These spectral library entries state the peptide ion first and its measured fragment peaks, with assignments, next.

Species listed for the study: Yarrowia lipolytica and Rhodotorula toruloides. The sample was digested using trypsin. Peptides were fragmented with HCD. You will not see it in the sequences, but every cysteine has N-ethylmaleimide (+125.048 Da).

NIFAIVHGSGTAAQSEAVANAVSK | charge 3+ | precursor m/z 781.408
120.081 [0.08] "immonium F";
147.112 [0.08] "y1";
178.321 [0.19];
183.113 [0.06];
200.106 [0.07] "int(AQ)";
200.140 [1.00] "a2";
217.082 [0.10] "int(SE)";
228.135 [0.40] "b2";
234.146 [0.21] "y2";
288.121 [0.08] "int(SEA)";
320.136 [0.07];
333.214 [0.09] "y3";
356.193 [0.07] "int(AVAN)";
375.203 [0.15] "b3";
404.254 [0.08] "y4";
433.223 [0.18];
446.243 [0.12] "b4";
518.299 [0.21] "y5";
546.307 [0.19];
549.293 [0.06] "b11²⁺";
575.811 [0.07] "b12-H2O²⁺";
576.307 [0.11] "b12-NH3²⁺";
589.334 [0.44] "y6";
617.346 [0.15];
620.336 [0.11] "b13²⁺";
620.830 [0.06];
675.852 [0.07] "b14-NH3²⁺";
688.403 [0.37] "y7";
719.386 [0.07];
728.385 [0.10];
759.440 [0.51] "y8";
795.448 [0.07] "b7";
828.416 [0.07];
843.420 [0.08];
870.461 [0.06] "y9-H2O";
883.952 [0.08] "y19-NH3²⁺";
888.484 [0.31] "y9";
892.959 [0.06];
922.476 [0.08] "b9-NH3";
939.501 [0.06] "b9";
941.498 [0.07];
958.505 [0.06];
975.517 [0.53] "y10";
985.018 [0.19];
993.499 [0.06];
1006.018 [0.11];
1012.528 [0.12];
1013.511 [0.07];
1049.551 [0.15] "y22-NH3²⁺";
1058.053 [0.11] "y22²⁺";
1058.555 [0.54];
1079.564 [0.07] "b11-H2O";
1086.546 [0.09] "y11-NH3";
1097.583 [0.09] "b11";
1098.589 [0.09] "b11 isotope";
1103.576 [0.18] "y11";
1104.561 [0.09];
1140.586 [0.19];
1168.620 [0.17] "b12";
1174.602 [0.08] "y12";
1239.653 [0.23] "b13";
1240.658 [0.33] "b13 isotope";
1367.717 [0.09] "b14";
1368.697 [0.10]
Estimated probability: 0.99

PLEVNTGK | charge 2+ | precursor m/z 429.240
110.070 [0.02];
129.101 [0.12] "y1-H2O";
130.085 [0.06] "y1-NH3";
147.112 [0.09] "y1";
166.060 [0.02];
175.118 [0.02];
183.111 [0.02];
183.148 [0.90] "a2";
183.166 [0.01];
186.123 [0.03] "y2-H2O";
198.086 [0.02] "int(NT-H2O)";
201.122 [0.02] "int(EV-CO)";
204.133 [0.13] "y2";
211.107 [0.01] "int(EV-H2O)";
211.143 [0.29] "b2";
214.117 [0.02] "int(VN)";
215.138 [0.03] "int(LE-CO)";
216.097 [0.04] "int(NT)";
223.154 [0.02];
229.117 [0.02] "int(EV)";
243.133 [0.05] "int(LE)";
251.150 [0.04];
287.169 [0.02] "y3-H2O";
305.181 [0.21] "y3";
314.618 [0.01];
315.166 [0.02] "y6-H2O²⁺";
318.670 [0.03];
325.149 [0.03] "int(EVN-H2O)";
340.185 [0.14] "b3";
342.201 [0.02] "int(LEV)";
343.160 [0.03] "int(EVN)";
368.805 [0.04];
368.902 [0.18];
372.194 [0.07];
386.913 [0.02];
401.212 [0.03] "y4-H2O";
402.198 [0.06] "y4-NH3";
407.158 [0.04];
408.188 [0.02];
411.259 [0.02] "a4";
419.224 [0.22] "y4";
420.233 [0.04] "precursor-H2O²⁺";
426.196 [0.03];
439.255 [0.05] "b4";
444.209 [0.02] "int(EVNT)";
456.247 [0.01] "int(LEVN)";
465.206 [0.01];
492.240 [0.02];
493.236 [0.02];
500.282 [0.03] "y5-H2O";
501.265 [0.01] "y5-NH3";
518.292 [0.28] "y5";
553.297 [0.03] "b5";
557.293 [0.02];
605.328 [0.02];
606.324 [0.06];
611.310 [0.02];
629.324 [0.17] "y6-H2O";
630.308 [0.02] "y6-NH3";
647.335 [1.00] "y6";
724.394 [0.02];
742.408 [0.05] "y7-H2O";
743.391 [0.03] "y7-NH3";
760.419 [0.93] "y7"
Estimated probability: 0.99

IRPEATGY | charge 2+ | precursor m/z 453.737
110.070 [0.06];
129.065 [0.05];
129.101 [0.16];
130.085 [0.03];
136.075 [0.59] "immonium Y";
147.043 [0.03];
147.075 [0.09];
147.112 [0.04];
159.075 [0.06] "int(TG)";
165.053 [0.30];
173.127 [0.05];
175.070 [0.07];
178.315 [0.04];
182.080 [1.00] "y1";
186.123 [0.03];
193.096 [0.35];
199.108 [0.03] "int(PE-CO)";
201.123 [0.04];
227.101 [0.06] "int(PE)";
239.101 [0.84] "y2";
253.164 [0.41] "b2-NH3";
266.160 [0.05];
270.143 [0.08];
270.191 [0.24] "b2";
288.156 [0.02];
298.138 [0.06] "int(PEA)";
311.686 [0.08];
316.677 [0.02];
325.683 [0.20] "b6-H2O²⁺";
332.182 [0.03];
334.688 [0.05] "b6²⁺";
340.149 [0.07] "y3";
340.196 [0.11];
354.194 [0.14] "b7-H2O²⁺";
355.161 [0.03];
363.199 [0.04] "b7²⁺";
381.175 [0.02];
421.726 [0.03];
422.718 [0.09];
442.275 [0.04];
444.736 [0.05];
468.290 [0.03] "a4";
496.286 [0.25] "b4";
513.310 [0.04];
531.312 [0.17];
539.329 [0.11] "a5";
567.323 [0.39] "b5";
579.329 [0.04];
615.333 [0.15];
618.345 [0.22];
624.349 [0.21];
637.283 [0.13] "y6";
640.376 [0.27] "a6";
650.361 [0.24] "b6-H2O";
668.371 [0.74] "b6";
668.505 [0.02];
681.368 [0.10];
697.398 [0.16] "a7";
707.384 [0.13] "b7-H2O";
725.392 [0.97] "b7";
725.540 [0.04];
731.427 [0.12];
793.377 [0.05] "y7";
818.462 [0.03]
Estimated probability: 0.99

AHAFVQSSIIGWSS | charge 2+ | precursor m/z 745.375
110.070 [0.13] "immonium H";
120.080 [1.00] "immonium F";
130.064 [0.11];
136.075 [0.11];
148.220 [0.23];
158.027 [0.08];
159.091 [0.45] "immonium W";
165.102 [0.10];
175.118 [0.07];
191.117 [0.45];
193.081 [0.11] "y2";
201.068 [0.52];
209.103 [0.07] "b2";
219.112 [0.21];
244.107 [0.15];
248.138 [0.08];
272.105 [0.17];
276.133 [0.25];
300.103 [0.09];
324.132 [0.07];
347.171 [0.23];
423.199 [0.09];
462.239 [0.08] "b9-H2O²⁺";
463.685 [0.12];
513.220 [0.11];
526.276 [0.10] "b5";
614.244 [0.08];
630.251 [0.07];
632.255 [0.09];
654.336 [0.13] "b6";
667.273 [0.08];
669.250 [0.13];
709.310 [0.08];
727.339 [0.11];
768.308 [0.11];
798.309 [0.09];
816.315 [0.21];
828.398 [0.12] "b8";
915.385 [0.21];
916.400 [0.10];
923.473 [0.20] "b9-H2O";
927.352 [0.17];
941.481 [0.18] "b9";
944.376 [0.10];
966.370 [0.07];
968.379 [0.11];
996.379 [0.11];
1026.419 [0.15];
1033.444 [0.08];
1043.441 [0.11];
1054.565 [0.26] "b10";
1067.413 [0.08];
1069.597 [0.11];
1111.590 [0.43] "b11";
1115.437 [0.13];
1116.462 [0.07];
1134.468 [0.06];
1143.443 [0.17];
1162.475 [0.28];
1214.477 [0.13];
1226.475 [0.07];
1243.525 [0.08];
1254.455 [0.07];
1261.548 [0.26]
Estimated probability: 0.99

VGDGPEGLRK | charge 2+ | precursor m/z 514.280
110.071 [0.02];
129.102 [0.09] "a2";
130.086 [0.02] "y1-NH3";
136.075 [0.35];
147.113 [0.05] "y1";
157.097 [0.12] "b2";
201.087 [0.02];
235.144 [0.65];
263.139 [0.21];
272.124 [0.14] "b3";
284.125 [0.02] "int(GPE)";
291.166 [0.04];
301.152 [0.02] "a4";
303.214 [0.04] "y2";
329.146 [0.06] "b4";
334.177 [0.02];
345.224 [0.02];
350.212 [0.14] "y6²⁺";
362.203 [0.03];
369.717 [0.02] "y7-H2O²⁺";
378.722 [1.00] "y7²⁺";
414.219 [0.05];
416.300 [0.03] "y3";
420.902 [0.04];
425.232 [0.04];
427.232 [0.03] "y8-H2O²⁺";
433.241 [0.04];
436.168 [0.02];
436.236 [0.37] "y8²⁺";
441.228 [0.03] "b9²⁺";
453.841 [0.02];
455.742 [0.07] "y9-H2O²⁺";
464.747 [0.63] "y9²⁺";
471.854 [0.03];
473.320 [0.19] "y4";
483.284 [0.02];
498.876 [0.02];
505.275 [0.36] "precursor-H2O²⁺";
505.769 [0.03] "precursor-NH3²⁺";
555.242 [0.02] "b6";
564.282 [0.09];
571.317 [0.03];
602.364 [0.08] "y5";
628.341 [0.03];
687.375 [0.02];
693.324 [0.10];
699.415 [0.30] "y6";
725.352 [0.02] "b8";
743.365 [0.02];
746.348 [0.02];
756.437 [0.36] "y7";
764.361 [0.85];
782.378 [0.02];
800.388 [0.03];
827.422 [0.02];
853.452 [0.02] "y8-H2O";
863.429 [0.08];
871.463 [0.21] "y8";
881.447 [0.05] "b9";
899.457 [0.05];
910.474 [0.06] "y9-H2O";
911.458 [0.02] "y9-NH3";
928.483 [0.38] "y9";
938.468 [0.02]
Estimated probability: 0.99